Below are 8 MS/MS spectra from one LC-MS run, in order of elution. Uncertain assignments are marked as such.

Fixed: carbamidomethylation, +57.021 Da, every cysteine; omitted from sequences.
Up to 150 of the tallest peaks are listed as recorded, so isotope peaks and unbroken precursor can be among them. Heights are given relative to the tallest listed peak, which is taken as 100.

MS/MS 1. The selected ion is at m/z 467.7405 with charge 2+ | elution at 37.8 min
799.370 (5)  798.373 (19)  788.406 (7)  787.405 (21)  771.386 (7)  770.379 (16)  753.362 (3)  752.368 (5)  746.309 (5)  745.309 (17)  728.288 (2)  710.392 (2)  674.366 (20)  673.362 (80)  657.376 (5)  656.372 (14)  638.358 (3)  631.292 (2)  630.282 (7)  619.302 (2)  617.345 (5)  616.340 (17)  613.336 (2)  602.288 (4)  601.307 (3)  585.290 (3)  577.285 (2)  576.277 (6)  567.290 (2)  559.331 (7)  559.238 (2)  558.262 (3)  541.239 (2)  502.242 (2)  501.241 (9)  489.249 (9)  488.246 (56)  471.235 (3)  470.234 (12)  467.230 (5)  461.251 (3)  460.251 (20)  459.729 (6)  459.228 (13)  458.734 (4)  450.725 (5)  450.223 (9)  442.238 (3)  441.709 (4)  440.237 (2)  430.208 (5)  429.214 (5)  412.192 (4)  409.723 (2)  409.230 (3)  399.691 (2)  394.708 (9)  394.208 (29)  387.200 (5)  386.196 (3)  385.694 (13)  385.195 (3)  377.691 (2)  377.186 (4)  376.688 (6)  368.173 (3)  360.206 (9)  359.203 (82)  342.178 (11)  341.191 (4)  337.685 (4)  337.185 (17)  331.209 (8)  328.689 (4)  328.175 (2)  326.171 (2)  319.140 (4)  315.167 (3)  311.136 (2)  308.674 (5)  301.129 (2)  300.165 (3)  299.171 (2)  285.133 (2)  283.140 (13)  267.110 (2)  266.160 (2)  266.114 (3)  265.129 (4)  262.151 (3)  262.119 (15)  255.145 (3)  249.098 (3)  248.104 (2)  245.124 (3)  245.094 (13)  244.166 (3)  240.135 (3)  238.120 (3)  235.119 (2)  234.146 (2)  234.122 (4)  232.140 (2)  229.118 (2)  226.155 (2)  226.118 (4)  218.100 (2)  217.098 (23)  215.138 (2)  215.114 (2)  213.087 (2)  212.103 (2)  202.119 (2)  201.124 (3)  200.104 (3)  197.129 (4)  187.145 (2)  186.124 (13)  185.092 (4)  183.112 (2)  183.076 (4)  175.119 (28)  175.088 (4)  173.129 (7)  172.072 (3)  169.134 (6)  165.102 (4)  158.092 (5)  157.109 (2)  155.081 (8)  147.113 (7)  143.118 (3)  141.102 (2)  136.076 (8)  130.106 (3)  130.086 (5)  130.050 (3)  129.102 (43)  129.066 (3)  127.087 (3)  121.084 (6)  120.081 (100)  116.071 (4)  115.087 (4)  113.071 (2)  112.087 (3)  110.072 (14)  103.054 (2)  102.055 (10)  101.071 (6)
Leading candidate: GGFGTGVPSR
Confidence: 60%
Could also be: something else, probability 40%
Ion assignments: 112.09 imm(R-NH3), 120.08 imm(F), 121.08 imm(F) isotope, 157.11 y1-H2O, 158.09 y1-NH3, 169.13 VP-CO internal, 175.12 y1, 185.09 PS internal, 197.13 VP internal, 234.12 a3, 245.12 y2-NH3, 262.12 b3, 262.15 y2, 301.13 b4-H2O, 308.67 y6 2+, 315.17 GTGV internal, 319.14 b4, 337.19 y7 2+, 337.69 y7 2+ isotope, 341.19 y3-H2O, 342.18 y3-NH3, 359.20 y3, 360.21 y3 isotope, 458.73 precursor-H2O 2+, 459.23 precursor-NH3 2+, 459.73 precursor-NH3 2+ isotope, 558.26 b7-H2O, 576.28 b7, 577.29 b7 isotope, 616.34 y6, 617.35 y6 isotope, 673.36 y7, 674.37 y7 isotope

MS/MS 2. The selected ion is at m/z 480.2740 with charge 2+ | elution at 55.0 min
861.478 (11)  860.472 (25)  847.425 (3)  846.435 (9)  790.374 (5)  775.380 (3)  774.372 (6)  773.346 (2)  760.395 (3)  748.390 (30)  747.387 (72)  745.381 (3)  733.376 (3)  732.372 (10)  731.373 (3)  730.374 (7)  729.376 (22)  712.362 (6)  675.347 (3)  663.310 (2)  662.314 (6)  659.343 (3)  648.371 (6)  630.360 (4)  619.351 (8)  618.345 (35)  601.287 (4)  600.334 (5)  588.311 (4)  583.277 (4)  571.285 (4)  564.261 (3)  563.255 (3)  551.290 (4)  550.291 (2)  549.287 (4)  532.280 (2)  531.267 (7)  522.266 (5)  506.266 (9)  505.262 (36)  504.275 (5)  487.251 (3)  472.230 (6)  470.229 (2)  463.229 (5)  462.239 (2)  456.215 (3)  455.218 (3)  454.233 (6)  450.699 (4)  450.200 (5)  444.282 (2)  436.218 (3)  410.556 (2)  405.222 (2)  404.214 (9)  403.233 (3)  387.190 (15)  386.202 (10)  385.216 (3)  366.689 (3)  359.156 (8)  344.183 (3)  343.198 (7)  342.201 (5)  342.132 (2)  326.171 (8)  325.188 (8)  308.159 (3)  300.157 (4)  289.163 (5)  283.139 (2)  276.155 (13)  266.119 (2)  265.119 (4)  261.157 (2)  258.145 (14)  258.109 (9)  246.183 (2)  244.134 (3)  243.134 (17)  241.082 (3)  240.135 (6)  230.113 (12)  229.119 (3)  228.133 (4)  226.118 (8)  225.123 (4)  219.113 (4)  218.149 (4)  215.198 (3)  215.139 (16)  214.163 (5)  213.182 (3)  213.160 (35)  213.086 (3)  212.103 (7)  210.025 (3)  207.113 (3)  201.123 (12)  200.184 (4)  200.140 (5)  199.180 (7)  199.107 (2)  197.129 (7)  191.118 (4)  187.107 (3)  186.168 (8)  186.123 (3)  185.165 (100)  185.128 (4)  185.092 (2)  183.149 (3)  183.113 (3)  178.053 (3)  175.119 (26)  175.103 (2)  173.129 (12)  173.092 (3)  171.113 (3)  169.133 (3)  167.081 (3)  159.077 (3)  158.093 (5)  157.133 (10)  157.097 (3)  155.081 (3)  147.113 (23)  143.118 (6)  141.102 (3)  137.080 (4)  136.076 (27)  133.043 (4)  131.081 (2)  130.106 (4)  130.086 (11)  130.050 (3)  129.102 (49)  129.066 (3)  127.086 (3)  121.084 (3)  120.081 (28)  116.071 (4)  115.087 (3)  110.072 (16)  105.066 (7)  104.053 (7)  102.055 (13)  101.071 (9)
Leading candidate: VLELTQEK
Confidence: 99%
Modifications: none; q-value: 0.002
Ion assignments: 101.07 imm(Q), 102.06 imm(E), 129.10 y1-H2O, 130.09 y1-NH3, 130.11 y1-H2O isotope, 147.11 y1, 185.17 a2, 186.17 a2 isotope, 197.13 LT-H2O internal, 212.10 TQ-H2O internal, 213.16 b2, 214.16 b2 isotope, 215.14 LT internal, 225.12 LE-H2O internal, 230.11 TQ internal, 243.13 LE internal, 258.11 QE internal, 258.15 y2-H2O, 276.16 y2, 325.19 LTQ-H2O internal, 326.17 ELT-H2O internal, 342.20 b3, 343.20 LTQ internal, 344.18 ELT internal, 359.16 TQE internal, 386.20 y3-H2O, 387.19 y3-NH3, 404.21 y3, 487.25 y4-H2O, 505.26 y4, 506.27 y4 isotope, 600.33 y5-H2O, 618.35 y5, 619.35 y5 isotope, 729.38 y6-H2O, 730.37 y6-H2O isotope, 731.37 y6-H2O 2nd isotope, 747.39 y6, 748.39 y6 isotope, 860.47 y7, 861.48 y7 isotope

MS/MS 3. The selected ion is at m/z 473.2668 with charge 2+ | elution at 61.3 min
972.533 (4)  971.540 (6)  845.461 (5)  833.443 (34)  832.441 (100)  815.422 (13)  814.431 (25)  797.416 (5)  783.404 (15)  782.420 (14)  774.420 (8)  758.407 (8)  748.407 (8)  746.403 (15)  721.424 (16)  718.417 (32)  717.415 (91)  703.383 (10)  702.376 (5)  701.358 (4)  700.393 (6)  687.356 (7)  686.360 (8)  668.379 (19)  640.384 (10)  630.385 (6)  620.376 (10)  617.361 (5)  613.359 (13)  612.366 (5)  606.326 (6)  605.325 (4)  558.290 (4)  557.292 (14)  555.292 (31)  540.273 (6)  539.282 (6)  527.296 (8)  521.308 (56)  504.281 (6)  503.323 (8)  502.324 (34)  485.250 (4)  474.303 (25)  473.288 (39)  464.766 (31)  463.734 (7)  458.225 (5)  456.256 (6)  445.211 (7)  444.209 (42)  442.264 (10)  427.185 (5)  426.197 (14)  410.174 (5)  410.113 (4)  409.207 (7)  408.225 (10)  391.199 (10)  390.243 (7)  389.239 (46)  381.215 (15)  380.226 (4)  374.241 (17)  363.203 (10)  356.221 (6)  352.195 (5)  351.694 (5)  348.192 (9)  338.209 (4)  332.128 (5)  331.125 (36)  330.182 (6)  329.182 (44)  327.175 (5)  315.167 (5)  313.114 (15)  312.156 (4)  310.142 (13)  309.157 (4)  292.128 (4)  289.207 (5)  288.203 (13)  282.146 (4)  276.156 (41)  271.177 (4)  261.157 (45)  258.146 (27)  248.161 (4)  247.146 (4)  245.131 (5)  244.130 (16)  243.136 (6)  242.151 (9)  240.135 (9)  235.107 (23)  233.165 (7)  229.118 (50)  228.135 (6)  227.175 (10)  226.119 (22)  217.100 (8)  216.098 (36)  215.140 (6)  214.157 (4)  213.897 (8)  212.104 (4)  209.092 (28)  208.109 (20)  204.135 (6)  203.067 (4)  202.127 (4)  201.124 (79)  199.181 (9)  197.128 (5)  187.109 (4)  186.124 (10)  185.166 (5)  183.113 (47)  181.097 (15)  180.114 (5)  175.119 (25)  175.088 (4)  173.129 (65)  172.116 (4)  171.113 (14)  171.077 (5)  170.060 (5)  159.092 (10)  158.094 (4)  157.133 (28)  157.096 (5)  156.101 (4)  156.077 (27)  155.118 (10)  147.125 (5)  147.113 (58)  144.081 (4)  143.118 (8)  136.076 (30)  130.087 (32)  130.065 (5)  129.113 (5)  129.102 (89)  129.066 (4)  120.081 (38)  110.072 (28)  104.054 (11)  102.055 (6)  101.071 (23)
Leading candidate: LDSQILEK
Confidence: 99%
Modifications: none; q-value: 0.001
Ion assignments: 101.07 imm(Q), 102.06 imm(E), 129.10 y1-H2O, 130.09 y1-NH3, 147.11 y1, 201.12 a2, 202.13 a2 isotope, 229.12 b2, 258.15 y2-H2O, 276.16 y2, 313.11 DSQ-H2O internal, 329.18 SQI internal, 331.13 DSQ internal, 332.13 DSQ internal isotope, 338.21 ILE-H2O internal, 356.22 ILE internal, 389.24 y3, 390.24 y3 isotope, 426.20 b4-H2O, 427.19 b4-NH3, 442.26 SQIL internal, 444.21 b4, 445.21 b4 isotope, 502.32 y4, 503.32 y4 isotope, 539.28 b5-H2O, 557.29 b5, 612.37 y5-H2O, 613.36 y5-NH3, 630.39 y5, 700.39 y6-NH3, 717.42 y6, 718.42 y6 isotope, 814.43 y7-H2O, 815.42 y7-NH3, 832.44 y7, 833.44 y7 isotope

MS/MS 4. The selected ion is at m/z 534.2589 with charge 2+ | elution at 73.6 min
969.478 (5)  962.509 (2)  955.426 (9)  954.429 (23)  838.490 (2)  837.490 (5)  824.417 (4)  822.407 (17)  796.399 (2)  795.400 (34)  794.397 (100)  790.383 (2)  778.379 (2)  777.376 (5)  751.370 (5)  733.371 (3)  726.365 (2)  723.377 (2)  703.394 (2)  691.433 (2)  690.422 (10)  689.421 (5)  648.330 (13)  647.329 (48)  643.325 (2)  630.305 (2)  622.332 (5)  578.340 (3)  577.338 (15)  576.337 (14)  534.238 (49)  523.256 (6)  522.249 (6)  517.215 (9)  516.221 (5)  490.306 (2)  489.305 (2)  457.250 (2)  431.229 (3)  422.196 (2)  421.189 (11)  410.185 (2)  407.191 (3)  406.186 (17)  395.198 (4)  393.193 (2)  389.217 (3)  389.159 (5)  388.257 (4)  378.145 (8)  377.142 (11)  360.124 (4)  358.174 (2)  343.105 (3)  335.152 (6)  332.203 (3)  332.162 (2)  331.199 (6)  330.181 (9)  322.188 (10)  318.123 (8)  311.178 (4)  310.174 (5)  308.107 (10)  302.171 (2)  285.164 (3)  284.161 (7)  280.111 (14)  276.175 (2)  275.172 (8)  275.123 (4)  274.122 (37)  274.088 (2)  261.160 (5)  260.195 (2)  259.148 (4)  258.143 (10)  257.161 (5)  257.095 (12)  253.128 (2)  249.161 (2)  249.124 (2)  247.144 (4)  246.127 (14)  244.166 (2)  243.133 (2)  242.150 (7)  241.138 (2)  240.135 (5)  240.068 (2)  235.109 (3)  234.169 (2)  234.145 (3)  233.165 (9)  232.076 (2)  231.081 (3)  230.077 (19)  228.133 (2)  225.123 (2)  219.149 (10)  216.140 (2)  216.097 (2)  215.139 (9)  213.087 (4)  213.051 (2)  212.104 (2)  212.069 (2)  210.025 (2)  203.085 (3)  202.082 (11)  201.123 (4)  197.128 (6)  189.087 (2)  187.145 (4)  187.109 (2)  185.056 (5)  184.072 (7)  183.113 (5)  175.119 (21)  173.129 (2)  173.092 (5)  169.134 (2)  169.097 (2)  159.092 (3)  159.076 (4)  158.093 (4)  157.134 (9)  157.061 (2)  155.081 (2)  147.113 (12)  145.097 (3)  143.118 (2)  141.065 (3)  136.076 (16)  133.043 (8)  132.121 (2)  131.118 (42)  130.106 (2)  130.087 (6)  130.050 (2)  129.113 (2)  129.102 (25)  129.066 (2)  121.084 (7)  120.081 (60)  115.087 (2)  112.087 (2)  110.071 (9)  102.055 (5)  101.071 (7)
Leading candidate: LCFIQACR
Confidence: 85%
Could also be: something else, probability 15%
Modifications: only the fixed ones; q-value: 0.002
Ion assignments: 101.07 imm(Q), 112.09 imm(R-NH3), 120.08 imm(F), 121.08 imm(F) isotope, 129.11 imm(R), 133.04 imm(C(cam)), 158.09 y1-NH3, 175.12 y1, 232.08 AC internal, 233.17 FI-CO internal, 234.17 FI-CO internal isotope, 242.15 IQ internal, 246.13 a2, 261.16 FI internal, 274.12 b2, 275.12 b2 isotope, 280.11 CF-CO internal, 308.11 CF internal, 318.12 y2-NH3, 335.15 y2, 389.16 y3-NH3, 389.22 FIQ internal, 393.19 a3, 406.19 y3, 407.19 y3 isotope, 421.19 b3, 422.20 b3 isotope, 517.22 y4-NH3, 630.31 y5-NH3, 647.33 y5, 648.33 y5 isotope, 733.37 b6, 777.38 y6-NH3, 778.38 y6-NH3 isotope, 794.40 y6, 795.40 y6 isotope, 796.40 y6 2nd isotope, 954.43 y7, 955.43 y7 isotope
Likely also present: VFAENLYGR (2+, m/z 534.78): 247.14 b2, 622.33 y5, 751.37 y6, 822.41 y7, 969.48 y8

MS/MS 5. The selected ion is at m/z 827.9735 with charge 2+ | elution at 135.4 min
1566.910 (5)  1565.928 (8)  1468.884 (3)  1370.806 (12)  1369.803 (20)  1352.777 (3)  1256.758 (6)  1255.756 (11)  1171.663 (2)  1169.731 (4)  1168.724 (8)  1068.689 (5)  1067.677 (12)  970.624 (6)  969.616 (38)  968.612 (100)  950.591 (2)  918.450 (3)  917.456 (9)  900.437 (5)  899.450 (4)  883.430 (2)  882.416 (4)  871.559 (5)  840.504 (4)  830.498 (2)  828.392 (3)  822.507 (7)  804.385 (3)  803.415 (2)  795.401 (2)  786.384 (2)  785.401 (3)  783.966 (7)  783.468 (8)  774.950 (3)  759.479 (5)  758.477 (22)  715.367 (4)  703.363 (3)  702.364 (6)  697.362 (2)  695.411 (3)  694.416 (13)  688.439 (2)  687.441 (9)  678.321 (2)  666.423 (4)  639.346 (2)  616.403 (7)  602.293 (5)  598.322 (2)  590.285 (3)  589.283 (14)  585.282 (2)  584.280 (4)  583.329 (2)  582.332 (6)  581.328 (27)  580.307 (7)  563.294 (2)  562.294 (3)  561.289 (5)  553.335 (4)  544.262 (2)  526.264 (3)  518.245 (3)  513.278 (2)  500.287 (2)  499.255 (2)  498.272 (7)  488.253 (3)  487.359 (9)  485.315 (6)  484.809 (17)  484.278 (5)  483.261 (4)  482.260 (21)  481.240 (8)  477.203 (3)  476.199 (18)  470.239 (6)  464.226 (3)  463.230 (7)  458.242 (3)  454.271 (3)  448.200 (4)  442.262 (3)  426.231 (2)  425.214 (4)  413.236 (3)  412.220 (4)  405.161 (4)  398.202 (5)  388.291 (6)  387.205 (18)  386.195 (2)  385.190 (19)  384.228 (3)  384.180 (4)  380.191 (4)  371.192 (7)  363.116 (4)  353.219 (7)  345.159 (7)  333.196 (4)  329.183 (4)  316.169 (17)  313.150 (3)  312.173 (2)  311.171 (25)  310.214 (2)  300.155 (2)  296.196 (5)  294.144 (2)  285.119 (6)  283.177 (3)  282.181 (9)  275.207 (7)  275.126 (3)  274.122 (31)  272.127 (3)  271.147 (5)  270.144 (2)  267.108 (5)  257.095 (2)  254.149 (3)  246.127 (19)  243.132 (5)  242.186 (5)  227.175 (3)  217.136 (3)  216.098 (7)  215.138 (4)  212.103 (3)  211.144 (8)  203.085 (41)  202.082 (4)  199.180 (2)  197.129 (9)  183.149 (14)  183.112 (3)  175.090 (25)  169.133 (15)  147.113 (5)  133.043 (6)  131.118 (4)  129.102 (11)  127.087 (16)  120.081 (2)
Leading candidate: no reliable match

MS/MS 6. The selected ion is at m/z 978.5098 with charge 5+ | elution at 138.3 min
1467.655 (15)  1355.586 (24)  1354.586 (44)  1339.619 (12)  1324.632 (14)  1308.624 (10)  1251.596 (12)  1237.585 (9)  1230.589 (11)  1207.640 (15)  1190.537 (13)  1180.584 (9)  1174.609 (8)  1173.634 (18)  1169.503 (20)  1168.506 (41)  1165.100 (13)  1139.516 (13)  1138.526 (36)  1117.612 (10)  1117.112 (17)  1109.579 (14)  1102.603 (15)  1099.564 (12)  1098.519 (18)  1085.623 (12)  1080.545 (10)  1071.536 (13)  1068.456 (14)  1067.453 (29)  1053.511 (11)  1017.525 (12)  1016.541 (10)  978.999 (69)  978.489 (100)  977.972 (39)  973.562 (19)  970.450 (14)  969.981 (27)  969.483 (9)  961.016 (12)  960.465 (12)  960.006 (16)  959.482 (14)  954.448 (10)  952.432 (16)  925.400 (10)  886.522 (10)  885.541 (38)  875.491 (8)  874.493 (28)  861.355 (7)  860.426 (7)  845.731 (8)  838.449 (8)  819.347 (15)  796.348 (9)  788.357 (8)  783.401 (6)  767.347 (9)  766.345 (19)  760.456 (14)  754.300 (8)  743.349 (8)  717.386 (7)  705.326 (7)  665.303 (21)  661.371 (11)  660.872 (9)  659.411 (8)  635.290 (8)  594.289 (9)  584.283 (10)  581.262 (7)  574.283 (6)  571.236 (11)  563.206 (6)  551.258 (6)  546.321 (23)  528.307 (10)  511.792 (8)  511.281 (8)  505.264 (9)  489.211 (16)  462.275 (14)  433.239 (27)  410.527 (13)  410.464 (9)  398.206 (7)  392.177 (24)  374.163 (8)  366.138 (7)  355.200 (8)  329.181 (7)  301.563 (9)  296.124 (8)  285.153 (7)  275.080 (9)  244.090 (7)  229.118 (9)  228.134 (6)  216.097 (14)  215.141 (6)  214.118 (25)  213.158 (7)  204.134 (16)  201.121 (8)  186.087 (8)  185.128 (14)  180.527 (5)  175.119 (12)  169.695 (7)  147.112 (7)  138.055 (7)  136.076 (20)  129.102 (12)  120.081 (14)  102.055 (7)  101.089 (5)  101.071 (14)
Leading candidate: no peptide assigned

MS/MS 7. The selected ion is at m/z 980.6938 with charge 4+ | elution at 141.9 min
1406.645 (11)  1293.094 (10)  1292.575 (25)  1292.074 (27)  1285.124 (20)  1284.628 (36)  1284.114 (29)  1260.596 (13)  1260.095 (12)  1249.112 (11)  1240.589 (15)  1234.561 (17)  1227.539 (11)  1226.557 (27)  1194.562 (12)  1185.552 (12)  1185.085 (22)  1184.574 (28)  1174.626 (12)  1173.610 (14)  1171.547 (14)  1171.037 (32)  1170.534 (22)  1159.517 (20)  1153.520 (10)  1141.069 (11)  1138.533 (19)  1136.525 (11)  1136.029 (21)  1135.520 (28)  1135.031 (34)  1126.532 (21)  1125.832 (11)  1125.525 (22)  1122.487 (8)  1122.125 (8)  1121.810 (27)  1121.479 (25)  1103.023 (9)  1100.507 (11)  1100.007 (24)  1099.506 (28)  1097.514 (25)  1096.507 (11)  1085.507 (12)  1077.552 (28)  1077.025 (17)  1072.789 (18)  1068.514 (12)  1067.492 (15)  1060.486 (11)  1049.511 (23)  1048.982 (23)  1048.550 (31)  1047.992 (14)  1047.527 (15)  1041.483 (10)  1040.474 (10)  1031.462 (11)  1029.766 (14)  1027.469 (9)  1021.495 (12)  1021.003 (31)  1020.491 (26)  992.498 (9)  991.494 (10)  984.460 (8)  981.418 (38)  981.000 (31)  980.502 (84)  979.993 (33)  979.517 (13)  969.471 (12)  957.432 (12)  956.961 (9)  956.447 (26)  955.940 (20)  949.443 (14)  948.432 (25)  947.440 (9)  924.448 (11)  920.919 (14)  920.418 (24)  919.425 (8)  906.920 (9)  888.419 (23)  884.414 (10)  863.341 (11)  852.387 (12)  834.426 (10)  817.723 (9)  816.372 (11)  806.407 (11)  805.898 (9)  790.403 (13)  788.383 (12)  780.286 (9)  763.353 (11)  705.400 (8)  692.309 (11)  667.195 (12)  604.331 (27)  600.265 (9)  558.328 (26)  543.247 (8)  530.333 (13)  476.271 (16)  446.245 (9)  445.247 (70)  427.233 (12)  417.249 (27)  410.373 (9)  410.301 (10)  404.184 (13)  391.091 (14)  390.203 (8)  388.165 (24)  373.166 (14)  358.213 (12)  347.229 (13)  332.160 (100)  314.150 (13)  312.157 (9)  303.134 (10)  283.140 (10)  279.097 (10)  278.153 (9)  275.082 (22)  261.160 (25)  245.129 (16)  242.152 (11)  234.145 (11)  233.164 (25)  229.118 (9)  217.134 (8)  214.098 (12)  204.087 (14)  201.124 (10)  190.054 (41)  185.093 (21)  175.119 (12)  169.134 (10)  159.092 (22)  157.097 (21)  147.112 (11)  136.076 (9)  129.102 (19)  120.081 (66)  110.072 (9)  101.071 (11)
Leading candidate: no reliable match

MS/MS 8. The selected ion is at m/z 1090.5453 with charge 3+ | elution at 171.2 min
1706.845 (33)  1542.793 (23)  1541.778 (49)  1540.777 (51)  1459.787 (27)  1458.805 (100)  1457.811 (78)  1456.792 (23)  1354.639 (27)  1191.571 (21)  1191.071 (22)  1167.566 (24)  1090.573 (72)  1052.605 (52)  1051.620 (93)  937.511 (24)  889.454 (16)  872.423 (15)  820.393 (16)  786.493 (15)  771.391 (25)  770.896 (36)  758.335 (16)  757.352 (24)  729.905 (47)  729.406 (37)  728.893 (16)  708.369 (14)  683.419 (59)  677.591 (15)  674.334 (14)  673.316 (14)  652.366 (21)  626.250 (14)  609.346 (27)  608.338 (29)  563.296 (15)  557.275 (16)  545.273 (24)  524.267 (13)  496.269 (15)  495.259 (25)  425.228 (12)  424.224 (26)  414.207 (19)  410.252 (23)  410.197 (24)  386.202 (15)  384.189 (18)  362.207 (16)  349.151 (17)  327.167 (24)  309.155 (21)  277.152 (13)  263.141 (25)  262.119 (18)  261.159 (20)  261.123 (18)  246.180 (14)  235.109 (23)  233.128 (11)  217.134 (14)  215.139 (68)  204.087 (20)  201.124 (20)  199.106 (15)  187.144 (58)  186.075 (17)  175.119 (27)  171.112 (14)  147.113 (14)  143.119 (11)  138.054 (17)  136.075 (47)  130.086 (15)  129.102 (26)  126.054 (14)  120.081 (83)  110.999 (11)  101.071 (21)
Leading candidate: unassigned

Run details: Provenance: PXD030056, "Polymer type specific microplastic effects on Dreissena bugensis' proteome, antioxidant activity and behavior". Organism of origin: Dreissena rostriformis bugensis. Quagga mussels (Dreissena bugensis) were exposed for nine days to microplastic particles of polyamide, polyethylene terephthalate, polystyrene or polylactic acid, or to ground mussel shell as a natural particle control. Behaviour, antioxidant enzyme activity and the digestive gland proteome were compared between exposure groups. Sample details: material: digestive gland. The digest was prepared with trypsin. Instrument = Q Exactive HF-X.